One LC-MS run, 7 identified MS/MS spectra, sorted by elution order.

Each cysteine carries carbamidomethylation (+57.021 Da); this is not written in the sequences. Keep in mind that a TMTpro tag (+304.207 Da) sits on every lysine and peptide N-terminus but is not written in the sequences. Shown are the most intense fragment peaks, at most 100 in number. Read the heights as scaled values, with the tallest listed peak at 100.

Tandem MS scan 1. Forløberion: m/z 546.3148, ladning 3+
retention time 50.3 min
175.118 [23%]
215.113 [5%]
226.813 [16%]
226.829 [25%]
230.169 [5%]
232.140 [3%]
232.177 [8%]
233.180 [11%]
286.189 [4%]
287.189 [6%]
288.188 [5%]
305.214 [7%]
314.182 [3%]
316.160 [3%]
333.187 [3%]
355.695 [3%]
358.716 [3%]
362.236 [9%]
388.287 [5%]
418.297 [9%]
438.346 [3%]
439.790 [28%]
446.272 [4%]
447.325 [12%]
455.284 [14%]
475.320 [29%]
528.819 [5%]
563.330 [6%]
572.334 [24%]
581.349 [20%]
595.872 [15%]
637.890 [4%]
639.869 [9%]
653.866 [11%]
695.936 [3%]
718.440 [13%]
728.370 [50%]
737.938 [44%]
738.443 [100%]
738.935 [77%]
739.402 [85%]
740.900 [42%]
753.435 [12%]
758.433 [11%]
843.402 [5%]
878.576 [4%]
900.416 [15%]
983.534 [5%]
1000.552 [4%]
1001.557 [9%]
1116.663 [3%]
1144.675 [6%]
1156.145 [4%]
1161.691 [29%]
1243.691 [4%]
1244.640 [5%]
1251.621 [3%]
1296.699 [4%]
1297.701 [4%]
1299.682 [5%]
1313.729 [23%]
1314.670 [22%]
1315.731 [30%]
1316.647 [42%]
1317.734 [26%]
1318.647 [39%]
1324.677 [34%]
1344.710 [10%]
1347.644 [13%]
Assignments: 175.118 -> y1; 215.113 -> y2-17; 232.140 -> y2; 305.214 -> tag ion; 314.182 -> y3-17; 455.284 -> b3^2; 528.819 -> b4^2; 563.330 -> b5-18^2; 572.334 -> b5^2; 653.866 -> b6^2; 728.370 -> y6; 843.402 -> y7; 900.416 -> y8
Candidate peptides: {"KGDFSYVGR": 0.90}
Further peaks fit a co-eluting peptide: GIPADKISAR (3+), giving 333.187 -> y3; 446.272 -> y4; 475.320 -> b2; 758.433 -> b5; 878.576 -> y5; 1161.691 -> y8

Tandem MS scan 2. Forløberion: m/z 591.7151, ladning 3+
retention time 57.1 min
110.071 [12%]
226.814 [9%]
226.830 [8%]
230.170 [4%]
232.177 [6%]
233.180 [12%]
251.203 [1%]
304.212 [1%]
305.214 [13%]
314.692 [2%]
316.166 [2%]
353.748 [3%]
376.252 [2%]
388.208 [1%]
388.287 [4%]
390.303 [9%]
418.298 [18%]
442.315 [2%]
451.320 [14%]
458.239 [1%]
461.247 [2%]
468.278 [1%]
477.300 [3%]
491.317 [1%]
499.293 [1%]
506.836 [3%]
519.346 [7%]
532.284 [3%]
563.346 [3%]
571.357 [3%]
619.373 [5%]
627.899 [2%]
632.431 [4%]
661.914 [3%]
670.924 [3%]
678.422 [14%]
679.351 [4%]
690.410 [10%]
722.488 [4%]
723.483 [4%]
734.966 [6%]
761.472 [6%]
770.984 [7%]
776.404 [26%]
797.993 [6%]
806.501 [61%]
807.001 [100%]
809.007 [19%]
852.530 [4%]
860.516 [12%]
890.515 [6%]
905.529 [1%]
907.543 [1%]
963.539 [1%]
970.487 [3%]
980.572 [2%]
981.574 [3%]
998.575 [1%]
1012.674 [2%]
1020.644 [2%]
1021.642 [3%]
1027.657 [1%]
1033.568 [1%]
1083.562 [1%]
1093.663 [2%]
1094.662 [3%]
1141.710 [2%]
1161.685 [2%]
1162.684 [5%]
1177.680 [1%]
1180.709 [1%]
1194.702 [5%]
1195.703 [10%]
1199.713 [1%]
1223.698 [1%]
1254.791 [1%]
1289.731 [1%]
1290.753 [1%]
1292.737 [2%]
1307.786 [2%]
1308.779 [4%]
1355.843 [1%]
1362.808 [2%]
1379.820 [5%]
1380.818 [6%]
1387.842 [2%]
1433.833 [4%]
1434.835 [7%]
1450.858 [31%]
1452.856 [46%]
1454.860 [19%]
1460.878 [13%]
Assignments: 305.214 -> tag ion; 390.303 -> a1; 418.298 -> b1; 442.315 -> y2^2; 451.320 -> y1; 506.836 -> y3^2; 519.346 -> b2; 571.357 -> y4^2; 627.899 -> y5^2; 632.431 -> b3; 661.914 -> b6^2; 678.422 -> y6^2; 761.472 -> b4; 890.515 -> b5; 1012.674 -> y3; 1141.710 -> y4; 1254.791 -> y5; 1355.843 -> y6
Candidate peptides: {"ITLEEKK": 0.90}
Further peaks fit a co-eluting peptide: GGSLALGHPFAATGGR (3+), giving 461.247 -> y5; 532.284 -> y6; 619.373 -> b4; 679.351 -> y7; 690.410 -> b5; 776.404 -> y8; 860.516 -> b7; 970.487 -> y10; 1083.562 -> y11

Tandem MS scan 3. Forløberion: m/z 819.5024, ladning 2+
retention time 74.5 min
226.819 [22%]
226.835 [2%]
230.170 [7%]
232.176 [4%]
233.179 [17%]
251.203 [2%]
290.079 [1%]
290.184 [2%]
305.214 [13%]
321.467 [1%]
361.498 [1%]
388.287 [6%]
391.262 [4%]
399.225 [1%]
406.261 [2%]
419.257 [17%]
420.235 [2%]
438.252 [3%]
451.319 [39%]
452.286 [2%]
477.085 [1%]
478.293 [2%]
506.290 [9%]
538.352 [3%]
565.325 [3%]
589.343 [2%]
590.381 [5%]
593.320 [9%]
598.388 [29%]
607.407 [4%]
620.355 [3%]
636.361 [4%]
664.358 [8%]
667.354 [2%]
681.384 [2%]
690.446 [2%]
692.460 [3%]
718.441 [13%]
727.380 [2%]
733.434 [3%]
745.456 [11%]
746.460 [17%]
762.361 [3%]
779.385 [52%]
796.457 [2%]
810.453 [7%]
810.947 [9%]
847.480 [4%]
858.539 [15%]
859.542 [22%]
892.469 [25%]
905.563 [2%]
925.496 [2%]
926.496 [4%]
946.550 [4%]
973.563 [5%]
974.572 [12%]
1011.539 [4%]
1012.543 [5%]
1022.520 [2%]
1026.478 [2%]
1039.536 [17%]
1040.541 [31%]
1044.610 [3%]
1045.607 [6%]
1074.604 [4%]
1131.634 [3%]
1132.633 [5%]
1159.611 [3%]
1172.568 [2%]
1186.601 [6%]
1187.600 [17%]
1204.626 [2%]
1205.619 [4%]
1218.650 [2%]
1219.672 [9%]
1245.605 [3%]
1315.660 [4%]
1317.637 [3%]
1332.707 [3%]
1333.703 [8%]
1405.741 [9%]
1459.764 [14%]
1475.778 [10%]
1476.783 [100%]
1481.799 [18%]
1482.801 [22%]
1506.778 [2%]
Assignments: 305.214 -> tag ion; 420.235 -> b1; 451.319 -> y1; 620.355 -> b3; 692.460 -> y3; 733.434 -> b4; 847.480 -> b5; 905.563 -> y5; 946.550 -> b6; 1074.604 -> b7
Candidate peptides: {"DLSLNVQLK": 0.90}
Further peaks fit a co-eluting peptide: NSSADLFFK (2+), giving 506.290 -> b2; 593.320 -> b3; 598.388 -> y2; 664.358 -> b4; 745.456 -> y3; 779.385 -> b5; 858.539 -> y4; 892.469 -> b6; 973.563 -> y5; 1039.536 -> b7; 1131.634 -> y7; 1186.601 -> b8

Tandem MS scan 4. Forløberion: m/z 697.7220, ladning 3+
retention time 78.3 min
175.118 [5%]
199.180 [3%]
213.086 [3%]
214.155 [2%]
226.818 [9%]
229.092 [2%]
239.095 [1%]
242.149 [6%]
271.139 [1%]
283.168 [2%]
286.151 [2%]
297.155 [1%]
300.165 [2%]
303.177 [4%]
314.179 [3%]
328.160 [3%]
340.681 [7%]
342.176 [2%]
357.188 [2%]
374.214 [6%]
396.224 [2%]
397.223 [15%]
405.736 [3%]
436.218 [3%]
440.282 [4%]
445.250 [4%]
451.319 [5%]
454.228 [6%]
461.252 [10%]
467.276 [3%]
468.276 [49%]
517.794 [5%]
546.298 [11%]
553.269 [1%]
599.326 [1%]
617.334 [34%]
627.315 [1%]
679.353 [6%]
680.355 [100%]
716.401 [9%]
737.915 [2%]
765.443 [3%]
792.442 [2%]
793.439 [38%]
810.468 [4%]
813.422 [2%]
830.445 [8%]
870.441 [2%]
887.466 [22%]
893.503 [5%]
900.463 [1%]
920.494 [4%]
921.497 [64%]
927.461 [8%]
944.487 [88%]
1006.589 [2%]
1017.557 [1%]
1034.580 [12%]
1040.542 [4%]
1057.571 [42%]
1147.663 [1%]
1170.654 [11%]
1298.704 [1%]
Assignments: 175.118 -> y1; 213.086 -> internal-PD; 214.155 -> internal-LQ-28; 229.092 -> internal-GGN; 242.149 -> internal-LQ; 271.139 -> internal-GNV; 286.151 -> y3-17; 300.165 -> y7-18^2; 303.177 -> y3; 328.160 -> internal-GGNV; 342.176 -> internal-IGGN; 357.188 -> y4-17; 374.214 -> y4; 440.282 -> a1; 445.250 -> y5; 454.228 -> internal-PDLQ; 468.276 -> b1; 546.298 -> y6; 599.326 -> y7-18; 617.334 -> y7; 680.355 -> b3; 716.401 -> y8; 765.443 -> a4; 793.439 -> b4; 813.422 -> y9-17; 830.445 -> y9; 870.441 -> y10-17; 887.466 -> y10; 893.503 -> a5; 921.497 -> b5; 927.461 -> y11-17; 944.487 -> y11; 1006.589 -> a6; 1017.557 -> b6-17; 1034.580 -> b6; 1040.542 -> y12-17; 1057.571 -> y12; 1147.663 -> b7; 1170.654 -> y13; 1298.704 -> y14
Candidate peptides: {"YPDLQIIGGNVATAAGAR": 0.99}

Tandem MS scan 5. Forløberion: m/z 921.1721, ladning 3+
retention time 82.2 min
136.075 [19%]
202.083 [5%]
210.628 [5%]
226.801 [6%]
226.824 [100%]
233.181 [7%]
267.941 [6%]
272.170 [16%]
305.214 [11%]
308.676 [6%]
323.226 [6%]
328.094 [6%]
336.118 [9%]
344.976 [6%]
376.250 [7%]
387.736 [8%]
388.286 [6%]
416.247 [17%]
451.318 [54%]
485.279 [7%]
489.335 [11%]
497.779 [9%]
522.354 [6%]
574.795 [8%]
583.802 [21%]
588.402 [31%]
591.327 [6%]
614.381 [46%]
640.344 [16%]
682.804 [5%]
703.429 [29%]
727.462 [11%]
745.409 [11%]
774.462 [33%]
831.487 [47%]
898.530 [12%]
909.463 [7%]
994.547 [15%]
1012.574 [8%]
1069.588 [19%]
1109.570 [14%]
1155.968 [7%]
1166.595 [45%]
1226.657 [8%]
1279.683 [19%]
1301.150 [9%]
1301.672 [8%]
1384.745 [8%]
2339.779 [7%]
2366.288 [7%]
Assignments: 136.075 -> imm. Y; 305.214 -> tag ion; 336.118 -> internal-GYD; 376.250 -> b1; 451.318 -> y1; 489.335 -> b2; 588.402 -> b3; 614.381 -> y2; 640.344 -> y10-17^2; 703.429 -> b4; 727.462 -> y3; 774.462 -> b5; 831.487 -> b6; 898.530 -> y5; 994.547 -> b7; 1012.574 -> y6; 1069.588 -> y7; 1109.570 -> b8; 1166.595 -> b9; 1279.683 -> b10
Candidate peptides: {"ALVDAGYDGIVSAGVGNGNLYK": 0.99}

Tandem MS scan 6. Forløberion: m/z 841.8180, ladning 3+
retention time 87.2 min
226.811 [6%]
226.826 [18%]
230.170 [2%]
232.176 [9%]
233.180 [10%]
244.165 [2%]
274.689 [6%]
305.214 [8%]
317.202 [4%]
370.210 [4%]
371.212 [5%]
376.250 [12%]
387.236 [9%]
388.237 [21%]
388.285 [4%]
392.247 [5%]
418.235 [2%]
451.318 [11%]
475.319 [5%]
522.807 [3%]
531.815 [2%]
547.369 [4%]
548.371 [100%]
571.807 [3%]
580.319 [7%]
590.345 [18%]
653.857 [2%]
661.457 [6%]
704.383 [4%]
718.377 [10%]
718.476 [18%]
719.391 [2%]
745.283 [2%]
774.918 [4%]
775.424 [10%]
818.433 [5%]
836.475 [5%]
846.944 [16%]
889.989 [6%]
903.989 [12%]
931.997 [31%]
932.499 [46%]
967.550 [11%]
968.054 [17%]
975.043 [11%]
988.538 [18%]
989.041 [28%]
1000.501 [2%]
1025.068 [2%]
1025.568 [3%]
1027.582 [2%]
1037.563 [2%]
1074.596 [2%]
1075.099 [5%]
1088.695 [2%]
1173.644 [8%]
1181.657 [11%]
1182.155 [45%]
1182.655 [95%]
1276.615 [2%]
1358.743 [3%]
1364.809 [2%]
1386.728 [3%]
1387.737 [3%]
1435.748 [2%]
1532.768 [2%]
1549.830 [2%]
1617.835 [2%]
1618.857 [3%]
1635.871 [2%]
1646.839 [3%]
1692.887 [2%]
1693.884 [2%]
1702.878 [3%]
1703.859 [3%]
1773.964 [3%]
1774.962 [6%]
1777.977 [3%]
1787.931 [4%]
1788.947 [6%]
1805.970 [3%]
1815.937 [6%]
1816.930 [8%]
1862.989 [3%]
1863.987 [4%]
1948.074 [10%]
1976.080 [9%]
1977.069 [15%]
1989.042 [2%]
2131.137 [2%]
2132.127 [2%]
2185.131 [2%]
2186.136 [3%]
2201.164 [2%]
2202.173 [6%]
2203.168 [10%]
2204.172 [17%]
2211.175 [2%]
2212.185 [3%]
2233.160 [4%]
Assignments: 274.689 -> y2^2; 305.214 -> tag ion; 376.250 -> b1; 451.318 -> y1; 475.319 -> b2; 522.807 -> b7^2; 548.371 -> y2; 571.807 -> b8-17^2; 580.319 -> b8^2; 590.345 -> b3; 653.857 -> b9^2; 661.457 -> y3; 704.383 -> b4; 718.377 -> b10^2; 718.476 -> y4; 774.918 -> b11^2; 775.424 -> b5; 818.433 -> b12^2; 846.944 -> b13^2; 931.997 -> b15^2; 932.499 -> b15^2 M+1; 967.550 -> y15^2; 968.054 -> y15^2 M+1; 988.538 -> b16^2; 989.041 -> b16^2 M+1; 1025.068 -> y16^2; 1025.568 -> y16^2 M+1; 1027.582 -> b7-17; 1074.596 -> y17^2; 1075.099 -> y17^2 M+1; 1088.695 -> y8; 1364.809 -> y10; 1435.748 -> b10; 1617.835 -> b12-18; 1635.871 -> b12; 1692.887 -> b13; 1693.884 -> b13 M+1; 1777.977 -> a14; 1788.947 -> b14-17; 1805.970 -> b14; 1862.989 -> b15; 1863.987 -> b15 M+1; 1948.074 -> a16; 1976.080 -> b16; 1977.069 -> b16 M+1
Candidate peptides: {"AVDNALRDFELSGIGLPK": 0.99}

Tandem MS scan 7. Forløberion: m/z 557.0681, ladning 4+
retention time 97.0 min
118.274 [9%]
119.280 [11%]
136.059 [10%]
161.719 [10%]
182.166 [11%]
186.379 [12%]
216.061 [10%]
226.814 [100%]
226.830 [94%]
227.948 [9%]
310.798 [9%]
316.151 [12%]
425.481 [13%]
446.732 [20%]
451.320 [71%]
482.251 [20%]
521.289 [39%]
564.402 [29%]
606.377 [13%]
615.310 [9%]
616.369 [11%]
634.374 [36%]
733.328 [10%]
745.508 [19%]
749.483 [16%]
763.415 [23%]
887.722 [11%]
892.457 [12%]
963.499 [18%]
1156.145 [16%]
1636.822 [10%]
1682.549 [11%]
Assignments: 316.151 -> internal-VSE; 451.320 -> y1; 521.289 -> b2; 564.402 -> y2; 606.377 -> a3; 634.374 -> b3; 749.483 -> y4; 763.415 -> b4; 892.457 -> b5; 963.499 -> b6
Candidate peptides: {"ESIEEAVSEVVNALK": 0.99}

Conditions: Enzymatic digestion was performed using trypsin. Instrument | Orbitrap Fusion Lumos.